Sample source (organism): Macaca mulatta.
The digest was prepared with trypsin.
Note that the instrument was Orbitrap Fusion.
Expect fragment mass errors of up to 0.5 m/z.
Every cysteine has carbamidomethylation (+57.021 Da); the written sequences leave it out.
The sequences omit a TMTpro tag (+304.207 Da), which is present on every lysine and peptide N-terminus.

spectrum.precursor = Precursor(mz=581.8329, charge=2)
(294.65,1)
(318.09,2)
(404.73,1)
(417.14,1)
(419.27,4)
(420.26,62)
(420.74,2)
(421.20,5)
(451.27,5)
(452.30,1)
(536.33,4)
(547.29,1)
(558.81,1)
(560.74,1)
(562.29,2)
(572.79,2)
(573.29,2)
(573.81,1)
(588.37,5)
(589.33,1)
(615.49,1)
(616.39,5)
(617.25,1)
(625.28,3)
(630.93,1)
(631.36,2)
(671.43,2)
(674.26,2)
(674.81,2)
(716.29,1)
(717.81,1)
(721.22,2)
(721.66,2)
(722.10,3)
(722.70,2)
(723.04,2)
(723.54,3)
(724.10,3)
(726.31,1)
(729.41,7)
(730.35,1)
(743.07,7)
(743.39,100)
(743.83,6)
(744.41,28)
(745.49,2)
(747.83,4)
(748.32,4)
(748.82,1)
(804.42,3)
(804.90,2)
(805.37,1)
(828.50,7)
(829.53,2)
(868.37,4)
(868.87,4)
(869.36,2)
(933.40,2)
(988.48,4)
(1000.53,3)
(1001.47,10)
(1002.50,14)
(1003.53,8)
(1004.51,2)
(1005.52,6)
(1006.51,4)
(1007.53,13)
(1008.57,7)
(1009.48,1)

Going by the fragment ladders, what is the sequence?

Taking the precursor at m/z 581.8329 with its charge of 2+, we get a neutral mass of 1161.651 Da.

Stepping through the b ions from the N-terminus, beginning from a proton (1.007):
b1 420.26: +419.25 = D with the terminal +304.21
b3 616.39: +196.13 = a gap that fits P + V (order open)
b4 729.41: +113.02 = L/I
b5 828.50: +99.09 = V
b6 988.48: +159.98 = C(+57.02)
Mass difference, last b ion to MH+ minus H2O: 156.17 = R

Combined: D[196.13]LVCR. These steps give only the mass of each gap. Any L could be I.

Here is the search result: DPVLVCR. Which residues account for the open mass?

196.13 Da is PV, whose residues add up to 196.121.
Peptide mass: 1161.650 Da (calculated).

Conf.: 0.95
Peak labels: y2-NH3 = 318.09, b1 = 420.26, parent-H2O 2+ = 572.79, a3 = 588.37, b3 = 616.39, b3 M+1 = 617.25, b4 = 729.41, b4 M+1 = 730.35, y6 = 743.39, b5 = 828.50, b5 M+1 = 829.53, b6 = 988.48